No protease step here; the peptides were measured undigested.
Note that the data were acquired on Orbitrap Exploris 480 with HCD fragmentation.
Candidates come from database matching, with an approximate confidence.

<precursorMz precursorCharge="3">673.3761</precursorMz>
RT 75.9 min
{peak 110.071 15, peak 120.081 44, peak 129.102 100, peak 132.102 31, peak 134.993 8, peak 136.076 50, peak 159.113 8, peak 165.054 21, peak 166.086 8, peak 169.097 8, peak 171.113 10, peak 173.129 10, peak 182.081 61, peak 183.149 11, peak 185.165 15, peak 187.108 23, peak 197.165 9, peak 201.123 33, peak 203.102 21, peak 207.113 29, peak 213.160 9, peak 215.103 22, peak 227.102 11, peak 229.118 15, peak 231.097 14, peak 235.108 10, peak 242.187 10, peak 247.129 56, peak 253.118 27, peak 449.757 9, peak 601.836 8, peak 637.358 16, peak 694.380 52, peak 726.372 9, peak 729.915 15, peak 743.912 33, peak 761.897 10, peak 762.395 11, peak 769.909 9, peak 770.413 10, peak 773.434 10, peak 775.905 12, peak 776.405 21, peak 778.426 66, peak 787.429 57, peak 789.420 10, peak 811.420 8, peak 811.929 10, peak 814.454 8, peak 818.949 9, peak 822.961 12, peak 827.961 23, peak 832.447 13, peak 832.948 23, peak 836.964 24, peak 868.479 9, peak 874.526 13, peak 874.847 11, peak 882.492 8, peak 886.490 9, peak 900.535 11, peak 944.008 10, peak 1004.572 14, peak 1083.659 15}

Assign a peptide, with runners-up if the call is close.
  KLTGMAFRVPTANVSVVDL, 0.99

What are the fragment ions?
- 120.081: imm F
- 132.102: y1
- 229.118: y2-H2O
- 242.187: b2
- 247.129: y2
- 601.836: b11++
- 637.358: b12++
- 694.380: b13++
- 743.912: b14++
- 778.426: b15-H2O++
- 787.429: b15++
- 827.961: b16-H2O++
- 836.964: b16++
- 886.490: b17++
- 944.008: b18++
- 1004.572: b9

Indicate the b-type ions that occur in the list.
b2, b9, b11, b12, b13, b14, b15, b16, b17 and b18.

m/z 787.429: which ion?
Peak m/z 787.429 -> b15++: the first 15 residues (KLTGMAFRVPTANVS), charge 2+.